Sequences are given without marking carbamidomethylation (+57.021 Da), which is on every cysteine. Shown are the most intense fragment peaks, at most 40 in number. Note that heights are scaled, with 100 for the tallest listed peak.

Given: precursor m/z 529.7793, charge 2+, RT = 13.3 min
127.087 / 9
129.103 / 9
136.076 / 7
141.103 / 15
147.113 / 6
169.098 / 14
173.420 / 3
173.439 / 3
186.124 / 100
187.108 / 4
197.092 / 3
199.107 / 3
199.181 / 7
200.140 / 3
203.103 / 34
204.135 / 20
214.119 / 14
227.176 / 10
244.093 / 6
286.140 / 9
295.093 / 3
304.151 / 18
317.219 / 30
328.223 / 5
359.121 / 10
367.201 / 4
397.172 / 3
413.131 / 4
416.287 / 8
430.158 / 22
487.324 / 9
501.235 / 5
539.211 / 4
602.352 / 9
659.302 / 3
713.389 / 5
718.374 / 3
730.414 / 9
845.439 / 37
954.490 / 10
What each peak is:
y(1) 147.113
y(2) 204.135
y(3) 317.219
y(4) 416.287
y(5) 487.324
y(6) 602.352
y(7) 730.414
y(8) 845.439
b(2) 214.119
y(1)-18 129.103
y(2)-17 187.108
y(7)-17 713.389
b(2)-17 197.092
a(2) 186.124
int. DQ 244.093
int. DAV 286.140
int. DQD 359.121
int. DQDA 430.158
Candidates:
#1 NVDQDAVLGK | 99%
Modifications: none
Mass error: +3.5 ppm
Matched intensity: 64%
Bond coverage: 8 of 9
Measured neutral mass: 1057.544 Da

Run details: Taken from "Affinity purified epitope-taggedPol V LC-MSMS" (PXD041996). The sample comes from Arabidopsis thaliana. Enzymatic digestion was performed using trypsin. Run on Q Exactive, fragmented with HCD.